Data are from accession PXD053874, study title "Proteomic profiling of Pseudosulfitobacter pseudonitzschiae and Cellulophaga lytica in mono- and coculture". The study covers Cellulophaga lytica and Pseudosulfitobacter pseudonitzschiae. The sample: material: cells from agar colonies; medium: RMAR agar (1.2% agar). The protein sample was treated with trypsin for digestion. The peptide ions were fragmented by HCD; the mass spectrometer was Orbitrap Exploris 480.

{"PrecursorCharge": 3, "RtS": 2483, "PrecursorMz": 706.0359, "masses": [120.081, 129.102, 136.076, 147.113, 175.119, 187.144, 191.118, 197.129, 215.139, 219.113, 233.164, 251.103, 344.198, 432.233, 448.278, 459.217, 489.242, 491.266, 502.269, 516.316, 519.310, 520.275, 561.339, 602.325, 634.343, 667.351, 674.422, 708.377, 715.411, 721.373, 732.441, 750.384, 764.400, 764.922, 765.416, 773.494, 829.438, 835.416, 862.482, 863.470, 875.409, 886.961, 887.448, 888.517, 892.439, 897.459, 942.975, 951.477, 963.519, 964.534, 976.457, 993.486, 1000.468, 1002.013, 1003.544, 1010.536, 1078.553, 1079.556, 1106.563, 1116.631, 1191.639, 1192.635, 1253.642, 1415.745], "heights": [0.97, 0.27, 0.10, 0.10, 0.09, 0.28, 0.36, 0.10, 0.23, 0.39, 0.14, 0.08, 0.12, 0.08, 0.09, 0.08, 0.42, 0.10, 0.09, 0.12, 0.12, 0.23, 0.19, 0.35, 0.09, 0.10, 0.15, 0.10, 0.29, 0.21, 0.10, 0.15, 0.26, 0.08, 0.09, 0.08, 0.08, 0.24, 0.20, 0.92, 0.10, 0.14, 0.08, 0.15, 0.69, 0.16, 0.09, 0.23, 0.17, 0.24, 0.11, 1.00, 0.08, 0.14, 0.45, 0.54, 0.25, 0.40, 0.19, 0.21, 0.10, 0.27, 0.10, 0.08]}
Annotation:
* 120.081 = imm F
* 129.102 = y1-H2O+
* 136.076 = imm Y
* 147.113 = y1+
* 187.144 = int(IT-CO)
* 197.129 = int(IT-H2O)
* 215.139 = int(IT)
* 251.103 = a2+
* 344.198 = int(PFV)
* 432.233 = b7++
* 448.278 = y4+
* 491.266 = int(PFVF)
* 502.269 = b4-H2O+
* 519.310 = y5+
* 520.275 = b4+
* 634.343 = y6+
* 721.373 = y7+
* 750.384 = y14++
* 764.400 = b6+
* 835.416 = y8+
* 863.470 = b7+
* 875.409 = y9-NH3+
* 892.439 = y9+
* 976.457 = y10-NH3+
* 993.486 = y10+
* 1010.536 = b8+
* 1106.563 = y11+
* 1253.642 = y12+
Suggested sequence: DYKIPFVFITGNSDASTIK
Confidence: very high
Mods: none
Calculated mass: 2115.0888 Da
Mass error: -1.4 ppm
Share of listed intensity explained: 53%
Protein match: Response regulator receiver protein (Celly_3116, F0RDX8)
Position in protein: 73-91
Precursor neutral mass: 2115.086 Da
Another precursor seems to contribute: AFLDTFIIGQER [z=2] - y1+ 175.119, b2+ 219.113, y4+ 489.242, y5+ 602.325, y6+ 715.411, y7+ 862.482, y9+ 1078.553, y10+ 1191.639